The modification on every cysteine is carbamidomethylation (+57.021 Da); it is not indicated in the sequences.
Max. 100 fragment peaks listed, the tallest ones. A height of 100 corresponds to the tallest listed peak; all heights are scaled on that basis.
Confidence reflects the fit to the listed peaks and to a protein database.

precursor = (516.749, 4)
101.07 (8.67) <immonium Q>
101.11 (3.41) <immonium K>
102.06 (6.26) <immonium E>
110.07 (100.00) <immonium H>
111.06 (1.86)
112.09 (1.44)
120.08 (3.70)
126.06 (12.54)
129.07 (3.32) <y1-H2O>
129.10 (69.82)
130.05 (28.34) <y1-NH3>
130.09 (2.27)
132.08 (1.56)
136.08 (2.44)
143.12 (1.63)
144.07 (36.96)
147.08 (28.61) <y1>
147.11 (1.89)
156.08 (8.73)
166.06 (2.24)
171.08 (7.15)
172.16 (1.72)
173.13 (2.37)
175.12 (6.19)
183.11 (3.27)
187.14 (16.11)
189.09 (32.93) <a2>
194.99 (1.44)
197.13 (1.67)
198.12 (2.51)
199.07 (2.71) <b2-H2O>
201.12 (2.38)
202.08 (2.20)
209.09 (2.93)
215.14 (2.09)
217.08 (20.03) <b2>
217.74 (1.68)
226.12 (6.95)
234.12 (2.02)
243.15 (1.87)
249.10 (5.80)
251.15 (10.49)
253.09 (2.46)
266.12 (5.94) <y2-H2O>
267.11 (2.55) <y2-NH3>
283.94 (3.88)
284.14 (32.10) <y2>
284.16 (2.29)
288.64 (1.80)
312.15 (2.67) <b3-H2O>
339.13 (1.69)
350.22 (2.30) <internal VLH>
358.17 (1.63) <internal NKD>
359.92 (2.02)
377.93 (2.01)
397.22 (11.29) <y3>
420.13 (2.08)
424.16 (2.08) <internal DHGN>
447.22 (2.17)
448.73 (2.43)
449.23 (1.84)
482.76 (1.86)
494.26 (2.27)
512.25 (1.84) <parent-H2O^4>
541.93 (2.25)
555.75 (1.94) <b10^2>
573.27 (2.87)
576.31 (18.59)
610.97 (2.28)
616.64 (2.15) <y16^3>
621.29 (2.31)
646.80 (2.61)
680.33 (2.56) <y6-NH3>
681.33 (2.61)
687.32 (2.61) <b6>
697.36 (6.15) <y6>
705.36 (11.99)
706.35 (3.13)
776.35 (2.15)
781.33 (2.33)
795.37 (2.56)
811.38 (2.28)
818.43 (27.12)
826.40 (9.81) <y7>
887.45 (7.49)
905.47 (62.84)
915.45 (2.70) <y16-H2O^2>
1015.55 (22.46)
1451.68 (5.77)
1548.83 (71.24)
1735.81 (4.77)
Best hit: DTLNKDHGNDKESNVLHQ (90%)
Molecular formula: C84H134N28O33; Matched intensity: 39%; Species: Homo sapiens; Measured neutral mass: 2062.967 Da; Order not fixed by the main ion series: D1-T2, L3-D6, H7-D10, S13-V15

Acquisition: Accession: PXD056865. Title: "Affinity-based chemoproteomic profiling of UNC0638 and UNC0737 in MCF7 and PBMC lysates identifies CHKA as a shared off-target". The biological material was derived from Homo sapiens. Proteins were digested with trypsin. Instrument used: Q Exactive. Processing: isotope clusters collapsed and converted to charge 1; other peaks left as measured.